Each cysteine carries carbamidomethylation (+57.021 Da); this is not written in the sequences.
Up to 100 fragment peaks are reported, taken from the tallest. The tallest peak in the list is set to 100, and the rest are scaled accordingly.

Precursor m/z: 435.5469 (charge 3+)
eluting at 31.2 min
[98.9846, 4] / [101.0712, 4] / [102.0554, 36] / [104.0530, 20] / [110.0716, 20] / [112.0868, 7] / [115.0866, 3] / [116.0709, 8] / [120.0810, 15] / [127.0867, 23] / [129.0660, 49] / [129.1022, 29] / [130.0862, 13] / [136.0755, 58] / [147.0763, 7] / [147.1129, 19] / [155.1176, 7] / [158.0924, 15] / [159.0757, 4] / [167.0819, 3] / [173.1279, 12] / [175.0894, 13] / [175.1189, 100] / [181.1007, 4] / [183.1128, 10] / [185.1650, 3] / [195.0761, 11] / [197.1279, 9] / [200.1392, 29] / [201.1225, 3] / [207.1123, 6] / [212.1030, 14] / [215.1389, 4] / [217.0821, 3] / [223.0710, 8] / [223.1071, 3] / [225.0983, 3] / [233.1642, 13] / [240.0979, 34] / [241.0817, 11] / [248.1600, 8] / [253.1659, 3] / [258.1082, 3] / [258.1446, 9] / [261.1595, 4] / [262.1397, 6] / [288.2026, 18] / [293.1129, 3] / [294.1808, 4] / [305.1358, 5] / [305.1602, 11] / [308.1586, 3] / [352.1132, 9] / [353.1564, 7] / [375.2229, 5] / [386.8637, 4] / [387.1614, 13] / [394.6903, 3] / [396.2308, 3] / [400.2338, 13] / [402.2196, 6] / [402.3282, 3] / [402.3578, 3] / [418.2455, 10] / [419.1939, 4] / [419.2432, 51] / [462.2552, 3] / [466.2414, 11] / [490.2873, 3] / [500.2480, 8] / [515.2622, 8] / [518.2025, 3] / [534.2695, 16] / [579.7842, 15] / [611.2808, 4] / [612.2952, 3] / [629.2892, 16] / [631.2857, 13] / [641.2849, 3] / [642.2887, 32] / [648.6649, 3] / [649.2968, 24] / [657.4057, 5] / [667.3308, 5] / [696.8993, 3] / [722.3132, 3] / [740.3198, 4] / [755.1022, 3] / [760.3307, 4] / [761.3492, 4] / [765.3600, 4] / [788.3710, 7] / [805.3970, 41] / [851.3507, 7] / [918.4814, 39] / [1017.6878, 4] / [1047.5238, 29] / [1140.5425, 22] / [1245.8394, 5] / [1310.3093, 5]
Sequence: EQEIRDDMIR [0.99]
Mods: none; Molecular formula: C52H89N17O20S; Monoisotopic mass: 1303.6190 Da; Backbone bonds with an ion: 8 of 9; Observed mass: 1303.619 Da
Fragment assignments: 101.0712 [Imm-Q] | 102.0554 [a1] | 104.0530 [Imm-M] | 112.0868 [Imm-R-NH3] | 158.0924 [y1-NH3] | 175.1189 [y1] | 240.0979 [b2-H2O] | 241.0817 [b2-NH3] | 258.1082 [b2] | 288.2026 [y2] | 387.1614 [int RDD] | 394.6903 [y6-NH3²⁺] | 402.2196 [y3-NH3] | 419.2432 [y3] | 500.2480 [int IRDD] | 515.2622 [y8-H2O²⁺] | 518.2025 [int RDDM] | 534.2695 [y4] | 579.7842 [y9-NH3²⁺] | 631.2857 [y5-H2O] | 649.2968 [y5] | 788.3710 [y6-NH3] | 805.3970 [y6] | 918.4814 [y7] | 1047.5238 [y8]

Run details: The sample was taken from Schistosoma mansoni. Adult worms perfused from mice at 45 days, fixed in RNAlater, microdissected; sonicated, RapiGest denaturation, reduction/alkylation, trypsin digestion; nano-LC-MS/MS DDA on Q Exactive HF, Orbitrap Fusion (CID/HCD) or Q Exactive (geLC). Recorded for this sample: material: esophageal fragment; time: adult, 45 days after mouse infection. Enzyme: trypsin.